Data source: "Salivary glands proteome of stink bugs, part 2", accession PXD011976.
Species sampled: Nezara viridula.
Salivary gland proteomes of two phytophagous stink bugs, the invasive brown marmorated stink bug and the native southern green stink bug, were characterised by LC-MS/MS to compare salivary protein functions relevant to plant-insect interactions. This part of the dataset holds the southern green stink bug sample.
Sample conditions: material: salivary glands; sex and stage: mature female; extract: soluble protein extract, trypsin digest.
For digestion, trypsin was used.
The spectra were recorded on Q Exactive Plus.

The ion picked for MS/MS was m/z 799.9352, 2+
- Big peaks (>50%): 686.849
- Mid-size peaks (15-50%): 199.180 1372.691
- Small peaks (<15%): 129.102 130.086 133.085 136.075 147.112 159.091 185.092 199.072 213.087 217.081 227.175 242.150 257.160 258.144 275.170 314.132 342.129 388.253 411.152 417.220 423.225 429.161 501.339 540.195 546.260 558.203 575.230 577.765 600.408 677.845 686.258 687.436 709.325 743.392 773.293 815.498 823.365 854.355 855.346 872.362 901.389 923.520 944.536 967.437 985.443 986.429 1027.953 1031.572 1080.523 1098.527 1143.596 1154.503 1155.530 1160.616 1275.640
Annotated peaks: 686.85 is y12^2, 1372.69 is y12, 199.18 is a2, 213.09 is int(PD), 1031.57 is y9, 342.13 is int(PDE), 1275.64 is y11, 501.34 is y4, 388.25 is y3, 1160.62 is y10, 815.50 is y7, 677.85 is y12-H2O^2, 227.18 is b2, 275.17 is y2, 147.11 is y1, 944.54 is y8, 185.09 is int(PD-CO), 686.26 is int(PDESEQ), 687.44 is y6, 429.16 is int(PDES), 258.14 is y2-NH3, 129.10 is y1-H2O, 1098.53 is b10, 558.20 is int(PDESE), 600.41 is y5, 257.16 is y2-H2O, 743.39 is y13^2, 130.09 is y1-NH3, 1080.52 is b10-H2O, 242.15 is int(LQ), 199.07 is int(ES-H2O), 1143.60 is y10-NH3, 217.08 is int(ES)
Possible sequences: {"LLPDESEQSVLLQK": "99%"}
Monoisotopic mass: 1597.8563 Da; Mass error: -0.3 ppm; Bond coverage: 13 of 13; Protein match: Importin N-terminal domain-containing protein (NEZAVI_LOCUS779, A0A9P0E1T0); Taxon: Nezara viridula; Order not fixed by the main ion series: none